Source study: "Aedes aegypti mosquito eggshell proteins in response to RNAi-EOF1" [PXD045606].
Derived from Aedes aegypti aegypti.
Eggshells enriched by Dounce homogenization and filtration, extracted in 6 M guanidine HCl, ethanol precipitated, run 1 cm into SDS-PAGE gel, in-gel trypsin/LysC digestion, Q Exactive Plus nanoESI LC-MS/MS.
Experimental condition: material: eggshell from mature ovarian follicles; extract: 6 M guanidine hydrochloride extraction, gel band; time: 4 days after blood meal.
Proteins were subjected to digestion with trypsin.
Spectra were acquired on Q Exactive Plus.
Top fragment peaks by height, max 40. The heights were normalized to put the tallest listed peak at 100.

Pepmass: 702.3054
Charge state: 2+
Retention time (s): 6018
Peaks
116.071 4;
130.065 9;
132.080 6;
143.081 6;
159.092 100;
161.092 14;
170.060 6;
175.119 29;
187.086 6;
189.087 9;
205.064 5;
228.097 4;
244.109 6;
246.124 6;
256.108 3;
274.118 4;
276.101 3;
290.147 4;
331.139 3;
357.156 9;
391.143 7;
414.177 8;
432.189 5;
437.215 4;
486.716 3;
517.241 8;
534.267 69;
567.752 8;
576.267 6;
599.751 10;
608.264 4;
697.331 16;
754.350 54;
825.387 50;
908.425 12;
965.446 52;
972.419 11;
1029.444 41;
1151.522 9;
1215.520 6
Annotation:
immonium W	159.092
a2+	161.092
y1+	175.119
b2+	189.087
int. GM[Oxidation]	205.064
int. WG	244.109
int. SW-CO	246.124
int. SW-H2O	256.108
int. SW	274.118
int. GM[Oxidation]A	276.101
y2+	290.147
int. SWG	331.139
b3-H2O+	357.156
int. WGM[Oxidation]	391.143
b4-H2O+	414.177
b4+	432.189
y3+	437.215
y8++	486.716
y4-NH3+	517.241
y4+	534.267
y10-CH4SO++	576.267
y10-NH3++	599.751
y10++	608.264
y5+	697.331
y6+	754.350
y7+	825.387
y8-CH4SO+	908.425
y9-CH4SO+	965.446
y8+	972.419
y9+	1029.444
y10-CH4SO+	1151.522
y10+	1215.520
Possible identities:
#1 TSWGM[Oxidation]AGYPFDR [99%]
Modified residues: oxidation on M5
Calculated mass: 1402.5976 Da
Precursor error: -1.0 ppm
Share of listed intensity explained: 92%
Bond coverage: 10 of 11
Measured neutral mass: 1402.596 Da